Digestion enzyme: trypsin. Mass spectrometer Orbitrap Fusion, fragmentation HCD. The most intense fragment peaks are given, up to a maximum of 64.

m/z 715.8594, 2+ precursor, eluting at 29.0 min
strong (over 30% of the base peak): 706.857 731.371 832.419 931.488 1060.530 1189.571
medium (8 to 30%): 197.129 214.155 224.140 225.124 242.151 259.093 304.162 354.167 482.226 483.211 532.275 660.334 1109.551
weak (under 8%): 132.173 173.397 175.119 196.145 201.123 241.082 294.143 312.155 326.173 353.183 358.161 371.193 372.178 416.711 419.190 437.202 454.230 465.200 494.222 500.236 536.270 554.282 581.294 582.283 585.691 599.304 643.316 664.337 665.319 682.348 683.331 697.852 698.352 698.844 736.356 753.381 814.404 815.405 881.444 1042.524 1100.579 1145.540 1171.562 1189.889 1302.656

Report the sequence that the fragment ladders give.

The precursor ion at m/z 715.8594 carries charge 2+, so its neutral mass is 1429.704 Da.

Stepping through the y ions from the C-terminus, beginning from water plus a proton (19.018):
y1 175.119: +156.101 = R
y2 304.162: +129.043 = E
y3 419.190: +115.028 = D
y4 532.275: +113.085 = L/I
y5 660.334: +128.059 = Q
y6 731.371: +71.037 = A
y7 832.419: +101.048 = T
y8 931.488: +99.069 = V
y9 1060.530: +129.042 = E
y10 1189.571: +129.041 = E
y11 1302.656: +113.085 = L/I
Whole peptide (MH+) minus the last y ion: 128.06 = Q

The b ladder begins at 1.007 (a proton) and is read from the N-terminus:
b2 242.151: +241.144 = possibly L/I + Q
b3 371.193: +129.042 = E
b4 500.236: +129.043 = E
b5 599.304: +99.068 = V

Peptide match QLEEVTAQLDER; calc. mass 1429.705 Da. The masses do not tell L from I, so that choice is not read from the ladders.

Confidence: 99%
Peak labels:
y1: 175.119
int. VT: 201.123
a2: 214.155
b2-H2O: 224.140
b2-NH3: 225.124
int. EE-H2O: 241.082
b2: 242.151
int. EE: 259.093
y2: 304.162
b3-H2O: 353.183
b3-NH3: 354.167
int. EEV: 358.161
b3: 371.193
int. LEE: 372.178
y7^2: 416.711
y3: 419.190
b4-H2O: 482.226
b4-NH3: 483.211
b4: 500.236
y4: 532.275
b5-H2O: 581.294
b5-NH3: 582.283
b5: 599.304
y5: 660.334
b6-H2O: 682.348
b6-NH3: 683.331
prec-H2O^2: 706.857
y6: 731.371
b7-H2O: 753.381
y7-H2O: 814.404
y7: 832.419
b8-H2O: 881.444
y8: 931.488
y9-H2O: 1042.524
y9: 1060.530
b10-H2O: 1109.551
y10-H2O: 1171.562
y10: 1189.571
y11: 1302.656